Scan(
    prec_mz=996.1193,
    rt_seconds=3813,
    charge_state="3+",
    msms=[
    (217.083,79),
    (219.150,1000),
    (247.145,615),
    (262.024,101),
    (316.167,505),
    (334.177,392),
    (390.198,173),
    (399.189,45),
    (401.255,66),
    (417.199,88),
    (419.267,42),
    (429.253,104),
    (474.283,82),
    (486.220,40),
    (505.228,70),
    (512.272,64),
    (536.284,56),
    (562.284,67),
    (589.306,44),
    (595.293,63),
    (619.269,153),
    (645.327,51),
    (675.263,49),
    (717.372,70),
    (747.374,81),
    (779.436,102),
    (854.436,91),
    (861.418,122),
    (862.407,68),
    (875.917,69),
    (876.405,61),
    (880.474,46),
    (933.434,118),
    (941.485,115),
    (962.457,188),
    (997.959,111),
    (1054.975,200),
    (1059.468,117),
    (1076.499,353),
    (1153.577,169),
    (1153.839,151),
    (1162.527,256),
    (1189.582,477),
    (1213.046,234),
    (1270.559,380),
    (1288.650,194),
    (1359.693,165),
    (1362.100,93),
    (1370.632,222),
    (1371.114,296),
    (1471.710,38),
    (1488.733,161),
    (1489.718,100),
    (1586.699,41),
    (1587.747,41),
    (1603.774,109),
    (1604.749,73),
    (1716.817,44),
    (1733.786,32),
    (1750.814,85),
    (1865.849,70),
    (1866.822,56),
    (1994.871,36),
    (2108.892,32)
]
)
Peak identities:
mz,ion
390.198,y3
505.228,y4
619.269,y5
747.374,y6
861.418,y7
962.457,y8
1076.499,y9
1189.582,y10
595.293,y10(2+)
1288.650,y11
1359.693,y12
1488.733,y13
1603.774,y14
1750.814,y15
875.917,y15(2+)
1865.849,y16
933.434,y16(2+)
1994.871,y17
997.959,y17(2+)
1054.975,y18(2+)
1162.527,y20(2+)
1213.046,y21(2+)
1270.559,y22(2+)
1370.632,y24(2+)
247.145,b2
334.177,b3
562.284,b5
1059.468,y9-NH3
1471.710,y13-NH3
1733.786,y15-NH3
1362.100,y24-NH3(2+)
316.167,b3-H2O
429.253,b4-H2O
645.327,b6-H2O
219.150,a2
217.083,internal-DT
417.199,internal-SIDT
Peptide: FVSIDTSQNEDFDEAVLNTNKNDNEK 0.99
Monoisotopic mass: 2985.3476 Da
Matched intensity: 77%
Taxon: Plasmodium falciparum
Residues whose order the peaks leave open: F1-V2, S7-Q8, N24-K26

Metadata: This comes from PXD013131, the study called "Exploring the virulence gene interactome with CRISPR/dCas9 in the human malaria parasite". Sample organism: Plasmodium falciparum 3D7. Proteins were cut into peptides with trypsin. Acquisition details: instrument Q Exactive HF-X, fragmentation HCD.